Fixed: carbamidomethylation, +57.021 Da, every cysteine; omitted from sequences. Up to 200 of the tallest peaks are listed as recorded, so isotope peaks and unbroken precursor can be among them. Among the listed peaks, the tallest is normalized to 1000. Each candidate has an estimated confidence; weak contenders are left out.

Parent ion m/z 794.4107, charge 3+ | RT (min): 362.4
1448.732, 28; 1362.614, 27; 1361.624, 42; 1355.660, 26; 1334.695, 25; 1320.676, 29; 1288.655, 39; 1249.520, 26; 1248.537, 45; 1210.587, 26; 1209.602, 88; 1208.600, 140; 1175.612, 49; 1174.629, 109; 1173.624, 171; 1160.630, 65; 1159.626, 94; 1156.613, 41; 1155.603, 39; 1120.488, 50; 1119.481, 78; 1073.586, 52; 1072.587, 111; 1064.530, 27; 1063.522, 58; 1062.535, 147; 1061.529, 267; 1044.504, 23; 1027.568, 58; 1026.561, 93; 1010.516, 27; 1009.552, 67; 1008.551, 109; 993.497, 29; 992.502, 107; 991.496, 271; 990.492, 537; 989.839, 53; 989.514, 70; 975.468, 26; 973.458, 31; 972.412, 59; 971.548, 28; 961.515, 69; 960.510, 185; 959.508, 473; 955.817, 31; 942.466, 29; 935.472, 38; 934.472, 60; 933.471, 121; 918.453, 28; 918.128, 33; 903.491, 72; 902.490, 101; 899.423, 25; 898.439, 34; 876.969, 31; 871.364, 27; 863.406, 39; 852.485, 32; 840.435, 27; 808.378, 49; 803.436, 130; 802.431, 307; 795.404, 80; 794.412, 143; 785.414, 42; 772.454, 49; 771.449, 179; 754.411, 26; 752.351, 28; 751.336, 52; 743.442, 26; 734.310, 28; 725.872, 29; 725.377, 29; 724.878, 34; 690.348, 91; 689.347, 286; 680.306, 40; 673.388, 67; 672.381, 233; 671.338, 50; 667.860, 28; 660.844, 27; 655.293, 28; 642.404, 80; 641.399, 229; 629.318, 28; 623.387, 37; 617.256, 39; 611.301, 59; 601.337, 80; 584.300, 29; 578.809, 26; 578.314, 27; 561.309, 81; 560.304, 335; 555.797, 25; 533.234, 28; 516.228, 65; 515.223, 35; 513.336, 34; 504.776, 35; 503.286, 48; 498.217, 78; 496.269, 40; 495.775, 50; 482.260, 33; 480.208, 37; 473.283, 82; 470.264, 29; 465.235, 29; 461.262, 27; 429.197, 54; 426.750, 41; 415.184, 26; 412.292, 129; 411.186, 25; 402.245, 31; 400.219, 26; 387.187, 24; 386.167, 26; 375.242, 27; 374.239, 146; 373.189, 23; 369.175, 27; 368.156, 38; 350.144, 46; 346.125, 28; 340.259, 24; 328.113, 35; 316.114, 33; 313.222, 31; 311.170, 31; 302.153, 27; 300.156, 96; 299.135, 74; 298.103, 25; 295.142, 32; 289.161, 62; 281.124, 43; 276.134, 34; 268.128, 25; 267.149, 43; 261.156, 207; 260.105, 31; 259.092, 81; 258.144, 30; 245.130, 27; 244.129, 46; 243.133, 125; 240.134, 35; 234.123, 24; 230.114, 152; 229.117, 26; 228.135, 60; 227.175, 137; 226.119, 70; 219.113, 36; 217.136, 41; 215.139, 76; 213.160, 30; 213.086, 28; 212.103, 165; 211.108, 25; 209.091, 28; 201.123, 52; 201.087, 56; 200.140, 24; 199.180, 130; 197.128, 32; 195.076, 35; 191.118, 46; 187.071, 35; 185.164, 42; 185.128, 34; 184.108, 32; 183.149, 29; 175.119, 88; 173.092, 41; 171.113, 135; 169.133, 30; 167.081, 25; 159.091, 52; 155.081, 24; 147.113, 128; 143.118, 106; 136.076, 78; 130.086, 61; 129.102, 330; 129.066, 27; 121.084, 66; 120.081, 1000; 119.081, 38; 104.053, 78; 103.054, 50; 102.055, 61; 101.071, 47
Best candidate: KLAVTQPNSSFFAGMLEGELNK - 0.99
Modifications: none; Formula: C106H169N27O33S; Theoretical neutral mass: 2380.2097 Da; Share of listed intensity explained: 61%; Cleavages seen: 18 of 21; Measured neutral mass: 2380.210 Da; Residues the ladder does not order: K1-A3, P7-N8
What each peak is: 101.071: immonium Q, 102.055: immonium E, 104.053: immonium M, 120.081: immonium F, 121.084: immonium F 13C, 129.066: internal AG, 129.102: y1-H2O, 130.086: y1-NH3, 143.118: internal AV-CO, 147.113: y1, 171.113: internal AV, 184.108: internal PN-CO, 185.128: internal LA, 187.071: internal EG, 191.118: internal FA-CO, 200.140: internal LN-CO, 201.123: internal VT, 212.103: internal PN, 215.139: internal LE-CO, 217.136: internal ML-CO, 219.113: internal FA, 226.119: internal QP, 228.135: internal LN, 230.114: internal TQ, 243.133: internal LE, 244.129: y2-NH3, 245.130: internal ML, 260.105: internal AGM, 261.156: y2, 267.149: internal FF-CO, 276.134: internal FAG, 281.124: internal PNS-H2O, 295.142: internal FF, 298.103: internal EGE-H2O, 299.135: internal PNS, 300.156: internal LEG, 302.153: internal GML, 313.222: b3, 316.114: internal EGE, 373.189: internal AGML, 374.239: y3, 375.242: y3 13C, 386.167: internal PNSS, 400.219: internal AVTQ, 412.292: b4, 426.750: b8++, 429.197: internal LEGE, 461.262: b9-H2O++, 470.264: b9++, 503.286: y4, 504.776: b10-H2O++, 513.336: b5, 533.234: internal PNSSF, 560.304: y5, 561.309: y5 13C, 578.314: b11-H2O++, 623.387: b6-H2O, 641.399: b6, 642.404: b6 13C, 660.844: b12++, 671.338: y6-H2O, 680.306: internal PNSSFF, 689.347: y6, 690.348: y6 13C, 724.878: b14++, 725.377: b14++ 13C, 725.872: b14++ 13C2, 794.412: prec+++, 802.431: y7, 803.436: y7 13C, 852.485: b8, 933.471: y8, 934.472: y8 13C, 935.472: y8 13C2, 973.458: y9-NH3, 990.492: y9, 991.496: y9 13C, 992.502: y9 13C2, 993.497: y9 13C3, 1008.551: b10-H2O, 1009.552: b10-H2O 13C, 1026.561: b10, 1027.568: b10 13C, 1044.504: y10-NH3, 1061.529: y10, 1062.535: y10 13C, 1173.624: b11, 1174.629: b11 13C, 1208.600: y11, 1209.602: y11 13C, 1355.660: y12

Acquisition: Source organism: Homo sapiens. Fragmentation was carried out by HCD.